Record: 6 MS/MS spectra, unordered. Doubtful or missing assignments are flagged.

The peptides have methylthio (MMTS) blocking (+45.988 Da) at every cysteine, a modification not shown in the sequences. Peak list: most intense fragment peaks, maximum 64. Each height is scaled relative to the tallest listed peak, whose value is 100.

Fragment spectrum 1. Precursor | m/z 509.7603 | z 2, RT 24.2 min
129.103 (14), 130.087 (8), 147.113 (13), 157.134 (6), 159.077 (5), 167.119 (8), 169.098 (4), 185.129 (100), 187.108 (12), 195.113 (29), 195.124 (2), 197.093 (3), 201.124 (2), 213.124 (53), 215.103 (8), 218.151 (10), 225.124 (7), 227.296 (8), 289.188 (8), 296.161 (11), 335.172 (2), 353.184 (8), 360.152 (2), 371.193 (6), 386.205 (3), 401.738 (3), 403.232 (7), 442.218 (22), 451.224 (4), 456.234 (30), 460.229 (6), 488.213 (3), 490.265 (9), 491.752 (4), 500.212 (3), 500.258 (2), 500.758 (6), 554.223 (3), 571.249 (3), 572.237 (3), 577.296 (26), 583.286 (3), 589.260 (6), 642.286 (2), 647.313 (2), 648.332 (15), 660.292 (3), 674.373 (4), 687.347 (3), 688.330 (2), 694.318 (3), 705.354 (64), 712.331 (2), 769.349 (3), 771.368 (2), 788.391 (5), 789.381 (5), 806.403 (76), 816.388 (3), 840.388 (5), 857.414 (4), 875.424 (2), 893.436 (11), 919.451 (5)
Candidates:
  (+26.02)-VSTGASSNAAK	75%
Observed mass: 1017.506 Da
Peak annotations: 147.11 y1, 218.15 y2, 289.19 y3, 403.23 y4, 490.27 y5, 577.30 y6, 648.33 y7, 705.35 y8, 353.18 y8++, 806.40 y9, 893.44 y10, 213.12 b2, 371.19 b4, 129.10 y1-H2O, 130.09 y1-NH3, 201.12 y2-NH3, 386.21 y4-NH3, 687.35 y8-H2O, 688.33 y8-NH3, 788.39 y9-H2O, 789.38 y9-NH3, 875.42 y10-H2O, 195.11 b2-H2O, 296.16 b3-H2O, 712.33 b8-H2O, 185.13 a2, 500.76 p-H2O++, 159.08 internal-TG, 360.15 internal-ASSN

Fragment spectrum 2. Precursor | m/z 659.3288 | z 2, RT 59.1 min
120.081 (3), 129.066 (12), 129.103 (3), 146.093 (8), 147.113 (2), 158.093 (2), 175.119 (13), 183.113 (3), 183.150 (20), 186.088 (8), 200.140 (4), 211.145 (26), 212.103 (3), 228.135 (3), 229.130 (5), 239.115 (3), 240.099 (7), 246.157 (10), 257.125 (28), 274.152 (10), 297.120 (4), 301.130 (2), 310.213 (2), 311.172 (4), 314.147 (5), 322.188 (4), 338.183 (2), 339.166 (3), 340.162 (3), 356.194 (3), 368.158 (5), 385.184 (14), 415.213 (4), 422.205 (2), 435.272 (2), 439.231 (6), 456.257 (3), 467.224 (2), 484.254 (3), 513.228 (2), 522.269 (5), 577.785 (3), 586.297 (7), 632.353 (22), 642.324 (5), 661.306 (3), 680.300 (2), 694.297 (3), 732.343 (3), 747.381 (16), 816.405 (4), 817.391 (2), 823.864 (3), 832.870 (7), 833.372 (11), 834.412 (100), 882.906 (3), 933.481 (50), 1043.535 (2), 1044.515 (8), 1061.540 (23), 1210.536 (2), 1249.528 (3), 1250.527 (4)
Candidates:
  AGQQVSDGS(-18.01)ALFR	85%
Observed mass: 1316.643 Da
Peak annotations: 175.12 y1, 322.19 y2, 435.27 y3, 632.35 y6, 747.38 y7, 834.41 y8, 933.48 y9, 1061.54 y10, 129.07 b2, 257.13 b3, 385.18 b4, 484.25 b5, 158.09 y1-NH3, 816.41 y8-H2O, 817.39 y8-NH3, 1043.54 y10-H2O, 1044.52 y10-NH3, 522.27 y10-H2O++, 586.30 y11-H2O++, 239.12 b3-H2O, 240.10 b3-NH3, 368.16 b4-NH3, 467.22 b5-NH3, 229.13 a3, 456.26 a5, 186.09 internal-GQ, 200.14 internal-QV-CO, 228.14 internal-QV, 311.17 internal-GS(-18.01)AL, 314.15 internal-GQQ, 356.19 internal-QQV, 120.08 immonium F

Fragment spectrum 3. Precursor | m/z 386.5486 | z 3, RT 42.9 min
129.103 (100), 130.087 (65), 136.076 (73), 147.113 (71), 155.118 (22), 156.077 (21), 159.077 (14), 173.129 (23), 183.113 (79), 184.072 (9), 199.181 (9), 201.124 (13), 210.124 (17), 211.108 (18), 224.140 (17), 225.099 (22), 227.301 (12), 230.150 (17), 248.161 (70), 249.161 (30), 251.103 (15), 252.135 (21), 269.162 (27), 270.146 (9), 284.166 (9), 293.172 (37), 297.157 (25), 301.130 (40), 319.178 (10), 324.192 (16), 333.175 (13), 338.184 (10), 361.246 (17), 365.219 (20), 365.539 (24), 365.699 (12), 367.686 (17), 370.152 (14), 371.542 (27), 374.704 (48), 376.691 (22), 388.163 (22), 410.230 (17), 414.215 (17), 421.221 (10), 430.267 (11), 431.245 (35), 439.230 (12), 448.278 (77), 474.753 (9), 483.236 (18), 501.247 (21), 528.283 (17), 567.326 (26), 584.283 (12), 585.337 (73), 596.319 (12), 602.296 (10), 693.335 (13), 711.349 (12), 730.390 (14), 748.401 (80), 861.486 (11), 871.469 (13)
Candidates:
  NS(-18.01)LIYHSITK	85%
Observed mass: 1156.624 Da
Peak annotations: 147.11 y1, 248.16 y2, 361.25 y3, 448.28 y4, 585.34 y5, 293.17 y5++, 748.40 y6, 374.70 y6++, 861.49 y7, 431.25 y7++, 184.07 b2, 297.16 b3, 129.10 y1-H2O, 130.09 y1-NH3, 230.15 y2-H2O, 430.27 y4-H2O, 567.33 y5-H2O, 284.17 y5-H2O++, 730.39 y6-H2O, 365.70 y6-H2O++, 693.34 b6-NH3, 156.08 a2, 269.16 a3, 155.12 internal-S(-18.01)L-CO, 173.13 internal-SI-CO, 183.11 internal-S(-18.01)L, 201.12 internal-SI, 225.10 internal-HS, 301.13 internal-YH, 338.18 internal-HSI, 370.15 internal-YHS-H2O, 388.16 internal-YHS, 414.22 internal-IYH, 439.23 internal-HSIT, 501.25 internal-IYHS, 136.08 immonium Y

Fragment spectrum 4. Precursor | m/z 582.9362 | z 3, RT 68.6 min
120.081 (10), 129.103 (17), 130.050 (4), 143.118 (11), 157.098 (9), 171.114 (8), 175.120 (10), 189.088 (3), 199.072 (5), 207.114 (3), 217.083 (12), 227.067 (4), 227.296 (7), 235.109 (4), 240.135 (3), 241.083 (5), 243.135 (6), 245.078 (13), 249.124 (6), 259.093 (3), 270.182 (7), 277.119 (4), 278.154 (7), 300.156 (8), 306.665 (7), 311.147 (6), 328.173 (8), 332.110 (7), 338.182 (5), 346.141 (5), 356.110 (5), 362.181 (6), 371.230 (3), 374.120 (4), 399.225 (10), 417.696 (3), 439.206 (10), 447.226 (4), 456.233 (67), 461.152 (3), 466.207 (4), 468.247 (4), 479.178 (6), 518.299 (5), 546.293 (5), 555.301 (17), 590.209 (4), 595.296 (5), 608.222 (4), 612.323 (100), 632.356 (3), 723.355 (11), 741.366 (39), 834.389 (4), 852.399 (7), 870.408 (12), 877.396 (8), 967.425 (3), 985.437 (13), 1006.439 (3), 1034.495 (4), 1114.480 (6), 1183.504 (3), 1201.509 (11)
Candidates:
  VGIEFSEDEEGVQH(+15.99)R	90%
Observed mass: 1745.787 Da
Peak annotations: 175.12 y1, 328.17 y2, 456.23 y3, 555.30 y4, 278.15 y4++, 612.32 y5, 306.67 y5++, 741.37 y6, 870.41 y7, 985.44 y8, 1114.48 y9, 1201.51 y10, 157.10 b2, 270.18 b3, 399.23 b4, 546.29 b5, 877.40 b8, 1006.44 b9, 311.15 y2-NH3, 439.21 y3-NH3, 595.30 y5-NH3, 723.36 y6-H2O, 362.18 y6-H2O++, 852.40 y7-H2O, 967.43 y8-H2O, 1183.50 y10-H2O, 129.10 a2, 371.23 a4, 518.30 a5, 143.12 internal-GI-CO, 171.11 internal-GI, 189.09 internal-SE-CO, 199.07 internal-SE-H2O, 207.11 internal-FS-CO, 217.08 internal-SE, 227.07 internal-ED-H2O, 235.11 internal-FS, 241.08 internal-EE-H2O, 243.14 internal-IE, 245.08 internal-ED, 249.12 internal-EF-CO, 259.09 internal-EE, 277.12 internal-EF, 300.16 internal-GIE, 332.11 internal-SED, 356.11 internal-EDE-H2O, 374.12 internal-EDE, 447.23 internal-GIEF, 461.15 internal-SEDE, 479.18 internal-FSED, 120.08 immonium F

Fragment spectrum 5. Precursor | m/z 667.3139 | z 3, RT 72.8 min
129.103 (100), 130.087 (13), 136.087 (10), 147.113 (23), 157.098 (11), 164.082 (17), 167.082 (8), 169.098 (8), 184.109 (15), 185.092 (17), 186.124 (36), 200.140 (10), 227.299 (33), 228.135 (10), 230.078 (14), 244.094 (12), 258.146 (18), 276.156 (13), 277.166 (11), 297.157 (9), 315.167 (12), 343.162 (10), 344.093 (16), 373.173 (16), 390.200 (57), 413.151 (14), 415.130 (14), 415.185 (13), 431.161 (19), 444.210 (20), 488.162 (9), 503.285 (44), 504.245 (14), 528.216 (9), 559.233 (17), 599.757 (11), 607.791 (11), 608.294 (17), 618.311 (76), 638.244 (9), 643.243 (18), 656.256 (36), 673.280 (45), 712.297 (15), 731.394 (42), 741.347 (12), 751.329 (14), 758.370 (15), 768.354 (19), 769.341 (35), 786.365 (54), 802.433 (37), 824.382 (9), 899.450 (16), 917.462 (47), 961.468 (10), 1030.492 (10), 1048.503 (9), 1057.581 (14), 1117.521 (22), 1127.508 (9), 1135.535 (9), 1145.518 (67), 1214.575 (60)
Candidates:
  GKEEDNLPS(-18.01)MDALDINEK	85%
Observed mass: 1998.920 Da
Peak annotations: 147.11 y1, 276.16 y2, 390.20 y3, 503.29 y4, 618.31 y5, 731.39 y6, 802.43 y7, 917.46 y8, 1048.50 y9, 1117.52 y10, 1214.58 y11, 607.79 y11++, 186.12 b2, 315.17 b3, 444.21 b4, 559.23 b5, 673.28 b6, 786.37 b7, 599.76 b11++, 129.10 y1-H2O, 130.09 y1-NH3, 258.15 y2-H2O, 373.17 y3-NH3, 899.45 y8-H2O, 1030.49 y9-H2O, 169.10 b2-NH3, 297.16 b3-H2O, 656.26 b6-NH3, 768.35 b7-H2O, 769.34 b7-NH3, 758.37 a7, 167.08 internal-PS(-18.01), 200.14 internal-NL-CO, 228.14 internal-NL, 230.08 internal-DN, 244.09 internal-NE, 343.16 internal-DNL, 413.15 internal-PS(-18.01)MD, 415.19 internal-DALD, 488.16 internal-EEDN, 608.29 y11++ isotope

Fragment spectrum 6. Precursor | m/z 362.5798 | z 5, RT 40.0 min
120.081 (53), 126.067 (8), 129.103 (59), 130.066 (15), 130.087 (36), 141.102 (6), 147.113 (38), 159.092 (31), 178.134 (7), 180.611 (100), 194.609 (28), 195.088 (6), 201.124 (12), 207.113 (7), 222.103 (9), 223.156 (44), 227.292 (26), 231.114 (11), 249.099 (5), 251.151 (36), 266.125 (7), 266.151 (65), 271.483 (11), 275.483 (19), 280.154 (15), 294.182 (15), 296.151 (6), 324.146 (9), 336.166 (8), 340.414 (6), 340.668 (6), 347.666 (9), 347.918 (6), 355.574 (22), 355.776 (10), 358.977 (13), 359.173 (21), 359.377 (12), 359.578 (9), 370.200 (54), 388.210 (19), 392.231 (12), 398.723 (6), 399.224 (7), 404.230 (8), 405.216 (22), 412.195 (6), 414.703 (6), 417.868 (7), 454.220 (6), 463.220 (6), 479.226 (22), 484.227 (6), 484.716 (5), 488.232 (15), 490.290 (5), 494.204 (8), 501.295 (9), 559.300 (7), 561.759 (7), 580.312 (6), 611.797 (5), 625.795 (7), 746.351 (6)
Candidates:
  HIHIWHGSEH(+15.99)HQFK	35%
  HIHIWH(+15.99)GSEHHQFK	30%
  HIHIW(+15.99)HGSEHHQFK	5%
Positional isomers that this scan does not fully resolve.
Observed mass: 1807.863 Da
Peak annotations (best match): 147.11 y1, 294.18 y2, 559.30 y4, 280.15 y4++, 561.76 y9++, 251.15 b2, 388.21 b3, 194.61 b3++, 501.30 b4, 275.48 b6+++, 625.80 b10++, 463.22 b11+++, 129.10 y1-H2O, 130.09 y1-NH3, 404.23 y3-H2O, 405.22 y3-NH3, 412.20 y6-H2O++, 484.23 y8-H2O++, 484.72 y8-NH3++, 370.20 b3-H2O, 223.16 a2, 358.98 p-H2O^5, 359.17 p-NH3^5, 195.09 internal-HG, 266.13 internal-HQ, 296.15 internal-WH-CO, 324.15 internal-WH, 120.08 immonium F, 159.09 immonium W, 359.38 p-NH3^5 isotope, 359.58 p-NH3^5 2nd isotope

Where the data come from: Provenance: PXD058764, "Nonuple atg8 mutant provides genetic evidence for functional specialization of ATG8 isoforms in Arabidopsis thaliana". Sample: Arabidopsis thaliana. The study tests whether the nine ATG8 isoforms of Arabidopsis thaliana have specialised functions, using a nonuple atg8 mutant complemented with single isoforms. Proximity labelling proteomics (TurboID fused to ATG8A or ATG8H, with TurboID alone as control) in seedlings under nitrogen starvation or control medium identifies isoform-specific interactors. Sample details: strain: Col-0; material: seedlings, 7-day-old; extract: streptavidin pull-down of biotinylated proteins, on-bead trypsin digest. The sample was digested using trypsin. The instrument in this experiment was Orbitrap Exploris 480; ions were fragmented by HCD.